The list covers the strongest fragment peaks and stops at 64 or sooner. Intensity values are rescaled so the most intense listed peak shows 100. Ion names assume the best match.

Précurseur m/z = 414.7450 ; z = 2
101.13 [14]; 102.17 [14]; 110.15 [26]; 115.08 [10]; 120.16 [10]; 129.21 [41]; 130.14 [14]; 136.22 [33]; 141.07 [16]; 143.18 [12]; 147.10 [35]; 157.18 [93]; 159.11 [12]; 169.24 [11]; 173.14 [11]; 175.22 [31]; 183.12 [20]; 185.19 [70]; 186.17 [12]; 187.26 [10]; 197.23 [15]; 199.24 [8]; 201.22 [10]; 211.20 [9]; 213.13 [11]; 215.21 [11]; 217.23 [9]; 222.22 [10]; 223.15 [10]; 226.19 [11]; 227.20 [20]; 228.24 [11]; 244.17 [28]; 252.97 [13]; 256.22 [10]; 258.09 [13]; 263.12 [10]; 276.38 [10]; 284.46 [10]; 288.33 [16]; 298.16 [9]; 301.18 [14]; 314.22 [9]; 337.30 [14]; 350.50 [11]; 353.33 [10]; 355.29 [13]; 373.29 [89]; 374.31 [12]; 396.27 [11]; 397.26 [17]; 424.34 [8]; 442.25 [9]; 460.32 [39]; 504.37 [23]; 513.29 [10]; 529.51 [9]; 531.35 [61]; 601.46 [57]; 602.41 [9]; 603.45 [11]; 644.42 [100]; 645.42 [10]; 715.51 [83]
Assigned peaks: 129.21 is y1-H2O+; 147.10 is y1+; 157.18 is a2+; 185.19 is b2+; 298.16 is b3+; 355.29 is y3-H2O+; 373.29 is y3+; 374.31 is y3+ isotope; 442.25 is y4-H2O+; 460.32 is y4+; 513.29 is y5-H2O+; 531.35 is y5+; 644.42 is y6+; 645.42 is y6+ isotope; 715.51 is y7+
Candidates, best first:
#1 IAIASPEK [confident, 99%]
Modified residues: none
Precursor mass error: +0.2 ppm
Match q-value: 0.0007
Source protein: DNA-directed RNA polymerase subunit beta' (rpoC, Q9RVW0)
Measured neutral mass: 827.475 Da
Order not fixed by the main ion series: P6-E7

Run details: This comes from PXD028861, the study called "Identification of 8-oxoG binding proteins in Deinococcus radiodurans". The sample under study is from Deinococcus radiodurans R1 = ATCC 13939 = DSM 20539. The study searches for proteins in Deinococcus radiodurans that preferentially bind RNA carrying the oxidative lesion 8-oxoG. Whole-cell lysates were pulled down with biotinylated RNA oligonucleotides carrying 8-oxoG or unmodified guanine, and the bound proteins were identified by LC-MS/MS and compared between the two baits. The peptides come from proteins digested with trypsin. Fragmentation method: HCD. Fragment tolerance: 0.5 m/z.